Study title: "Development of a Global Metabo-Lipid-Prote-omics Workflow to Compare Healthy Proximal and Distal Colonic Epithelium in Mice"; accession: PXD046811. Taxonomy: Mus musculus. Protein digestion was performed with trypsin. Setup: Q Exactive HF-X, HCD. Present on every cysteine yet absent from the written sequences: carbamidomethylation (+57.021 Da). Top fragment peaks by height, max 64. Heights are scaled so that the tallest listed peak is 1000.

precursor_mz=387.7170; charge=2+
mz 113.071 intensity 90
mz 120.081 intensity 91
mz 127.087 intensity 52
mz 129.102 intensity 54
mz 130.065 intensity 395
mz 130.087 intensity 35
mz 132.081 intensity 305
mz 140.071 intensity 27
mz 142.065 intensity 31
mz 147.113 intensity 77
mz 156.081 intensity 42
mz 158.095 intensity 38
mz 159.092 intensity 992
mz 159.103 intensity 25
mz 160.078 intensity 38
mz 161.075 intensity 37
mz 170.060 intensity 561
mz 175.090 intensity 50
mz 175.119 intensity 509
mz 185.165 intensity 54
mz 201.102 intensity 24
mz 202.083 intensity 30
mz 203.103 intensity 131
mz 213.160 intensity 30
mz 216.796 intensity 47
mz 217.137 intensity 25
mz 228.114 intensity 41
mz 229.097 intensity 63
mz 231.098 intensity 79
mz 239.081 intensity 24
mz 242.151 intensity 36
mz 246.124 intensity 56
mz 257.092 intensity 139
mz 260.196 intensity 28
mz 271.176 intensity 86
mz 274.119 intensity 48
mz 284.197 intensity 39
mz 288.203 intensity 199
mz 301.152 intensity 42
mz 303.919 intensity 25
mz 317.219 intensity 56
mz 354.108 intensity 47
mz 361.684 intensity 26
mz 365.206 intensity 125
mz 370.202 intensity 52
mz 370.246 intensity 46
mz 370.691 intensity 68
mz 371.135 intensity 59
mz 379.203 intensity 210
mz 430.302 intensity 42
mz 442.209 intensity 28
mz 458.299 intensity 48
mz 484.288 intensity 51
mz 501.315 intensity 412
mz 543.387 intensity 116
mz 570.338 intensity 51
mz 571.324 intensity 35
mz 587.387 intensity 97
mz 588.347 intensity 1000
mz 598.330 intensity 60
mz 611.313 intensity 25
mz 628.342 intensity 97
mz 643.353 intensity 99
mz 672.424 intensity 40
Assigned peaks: 175.119 is y1, 501.315 is y5, 588.347 is y6, 274.119 is b2, 158.095 is y1-NH3, 484.288 is y5-NH3, 570.338 is y6-H2O, 571.324 is y6-NH3, 246.124 is a2, 379.203 is prec-NH3++, 159.092 is imm W
Proposed sequence: WSGAVVR
Conf.: 80%
Neutral mass: 773.419 Da